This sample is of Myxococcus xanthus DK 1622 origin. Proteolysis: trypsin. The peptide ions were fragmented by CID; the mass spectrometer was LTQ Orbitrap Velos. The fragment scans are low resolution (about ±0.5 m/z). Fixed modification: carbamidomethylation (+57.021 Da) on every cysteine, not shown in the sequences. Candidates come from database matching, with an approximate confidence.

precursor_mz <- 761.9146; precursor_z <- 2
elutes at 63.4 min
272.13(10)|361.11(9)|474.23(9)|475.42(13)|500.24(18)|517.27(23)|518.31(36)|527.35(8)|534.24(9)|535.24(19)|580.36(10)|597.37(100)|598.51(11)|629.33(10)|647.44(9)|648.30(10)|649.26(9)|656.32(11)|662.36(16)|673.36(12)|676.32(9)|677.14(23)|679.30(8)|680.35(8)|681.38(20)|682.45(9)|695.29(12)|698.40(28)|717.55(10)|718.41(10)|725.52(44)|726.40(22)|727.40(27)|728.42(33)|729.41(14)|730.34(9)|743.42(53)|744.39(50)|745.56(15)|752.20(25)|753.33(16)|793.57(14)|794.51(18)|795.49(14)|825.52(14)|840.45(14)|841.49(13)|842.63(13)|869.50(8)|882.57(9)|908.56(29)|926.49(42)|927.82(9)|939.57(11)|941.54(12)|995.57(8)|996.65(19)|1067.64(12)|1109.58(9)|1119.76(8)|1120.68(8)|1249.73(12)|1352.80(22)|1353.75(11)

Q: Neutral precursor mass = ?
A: 1521.815 Da = 2 × (m/z − 1.00728).

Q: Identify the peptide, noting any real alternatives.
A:
1) IDVQAGGLATPPEVR (prob. 0.99)

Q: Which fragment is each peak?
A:
m/z 597.37: y5
m/z 926.49: b10
m/z 908.56: b10-18
m/z 698.40: y6
m/z 681.38: y6-17
m/z 996.65: y10
m/z 500.24: y4
m/z 825.52: b9
m/z 1067.64: y11
m/z 1249.73: b13
m/z 939.57: y9
m/z 580.36: y5-17
m/z 682.45: y6-17 isotope
m/z 882.57: y8
m/z 995.57: a11
m/z 527.35: b5

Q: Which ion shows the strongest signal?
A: The peak at m/z 597.37 is the ion y5, which here means the last 5 residues (PPEVR), charge 1+.

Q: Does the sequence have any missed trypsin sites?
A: No missed cleavages.

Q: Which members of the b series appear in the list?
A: b5, b9, b10 and b13.

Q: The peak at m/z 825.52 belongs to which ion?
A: You are looking at b9 at m/z 825.52, which corresponds to the first 9 residues (IDVQAGGLA), charge 1+.